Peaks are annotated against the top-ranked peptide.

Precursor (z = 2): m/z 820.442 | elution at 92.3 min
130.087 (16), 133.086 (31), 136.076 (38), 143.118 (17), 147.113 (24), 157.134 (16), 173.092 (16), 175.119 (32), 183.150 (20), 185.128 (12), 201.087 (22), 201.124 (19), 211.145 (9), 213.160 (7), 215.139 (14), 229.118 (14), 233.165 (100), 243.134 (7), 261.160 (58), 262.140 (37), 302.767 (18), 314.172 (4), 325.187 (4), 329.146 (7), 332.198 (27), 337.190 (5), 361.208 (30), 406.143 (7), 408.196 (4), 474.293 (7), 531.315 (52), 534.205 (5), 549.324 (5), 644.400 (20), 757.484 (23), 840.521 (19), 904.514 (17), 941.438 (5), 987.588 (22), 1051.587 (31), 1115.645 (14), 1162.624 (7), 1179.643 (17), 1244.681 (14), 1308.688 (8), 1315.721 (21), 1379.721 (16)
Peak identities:
147.113 → y1 +K
262.140 → y2 +D
361.208 → y3 +V
474.293 → y4 +I
531.315 → y5 +G
644.400 → y6 +L
757.484 → y7 +L
904.514 → y8 +M(ox)
1051.587 → y9 +F
1179.643 → y10 +Q
1308.688 → y11 +E
1379.721 → y12 +A
261.160 → b2 +FL
332.198 → b3 +A
130.087 → y1-NH3
840.521 → y8-CH4SO
987.588 → y9-CH4SO
1115.645 → y10-CH4SO
1162.624 → y10-NH3
1315.721 → y12-CH4SO
233.165 → a2
157.134 → internal-LA-CO
173.092 → internal-AE-CO
185.128 → internal-LA
201.087 → internal-AE
213.160 → internal-IV
314.172 → internal-LAE
329.146 → internal-AEQ
408.196 → internal-FM(ox)L
Leading candidate: FLAEQFM(ox)LLGIVDK
Confidence: firm
Formula: C77H122N16O21S | Matched intensity: 71% | Precursor neutral mass: 1638.869 Da

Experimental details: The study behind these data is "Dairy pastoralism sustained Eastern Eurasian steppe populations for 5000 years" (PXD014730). The sample: organism: Homo sapiens (ancient); material: dental calculus; extract: demineralized, SP3 protein extraction. The protease used was trypsin. The instrument was Q Exactive.